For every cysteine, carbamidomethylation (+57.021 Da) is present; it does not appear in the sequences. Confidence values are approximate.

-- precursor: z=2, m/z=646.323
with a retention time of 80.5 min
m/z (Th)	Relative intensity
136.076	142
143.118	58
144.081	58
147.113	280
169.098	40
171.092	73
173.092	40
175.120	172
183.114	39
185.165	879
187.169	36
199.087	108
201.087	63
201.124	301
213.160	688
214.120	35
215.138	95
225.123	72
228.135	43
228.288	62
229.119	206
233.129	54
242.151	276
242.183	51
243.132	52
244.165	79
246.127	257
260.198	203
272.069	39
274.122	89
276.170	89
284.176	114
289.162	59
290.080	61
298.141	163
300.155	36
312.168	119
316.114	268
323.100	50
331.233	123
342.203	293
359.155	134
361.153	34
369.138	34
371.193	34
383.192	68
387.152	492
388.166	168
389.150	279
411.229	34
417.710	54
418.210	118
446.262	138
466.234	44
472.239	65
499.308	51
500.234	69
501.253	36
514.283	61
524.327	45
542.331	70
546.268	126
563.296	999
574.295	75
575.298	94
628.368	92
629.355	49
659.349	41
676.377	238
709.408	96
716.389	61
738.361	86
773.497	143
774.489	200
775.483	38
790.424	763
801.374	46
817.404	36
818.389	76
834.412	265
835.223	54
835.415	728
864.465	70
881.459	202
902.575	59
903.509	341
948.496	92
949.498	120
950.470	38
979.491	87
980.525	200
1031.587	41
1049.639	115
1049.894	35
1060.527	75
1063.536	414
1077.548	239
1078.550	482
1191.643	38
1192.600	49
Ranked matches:
  VECINLPGSFR (confidence 0.90)
Modified residues: only the fixed ones
Molecular formula: C56H90N16O17S
Calculated monoisotopic mass: 1290.6391 Da
Taxon: Bombyx mori
Neutral mass: 1290.631 Da
Residues whose order the peaks leave open: V1-E2, P7-F10
Ion assignments: 175.120 (y1), 563.296 (y5), 676.377 (y6), 790.424 (y7), 903.509 (y8), 1063.536 (y9), 229.119 (b2), 389.150 (b3), 546.268 (y5-NH3), 659.349 (y6-NH3), 201.124 (a2), 361.153 (a3), 388.166 (internal CIN), 501.253 (internal CINL)

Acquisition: The specimen is from Bombyx mori. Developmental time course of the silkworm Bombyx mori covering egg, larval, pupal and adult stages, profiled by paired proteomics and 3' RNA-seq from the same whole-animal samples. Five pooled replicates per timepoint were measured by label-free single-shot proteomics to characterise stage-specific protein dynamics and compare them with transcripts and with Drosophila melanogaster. Recorded for this sample: material: whole animal; time: pupa, day 3 post-pupation; stage: pupa. The enzyme used for digestion was trypsin. These are HCD spectra acquired on Orbitrap Exploris 480.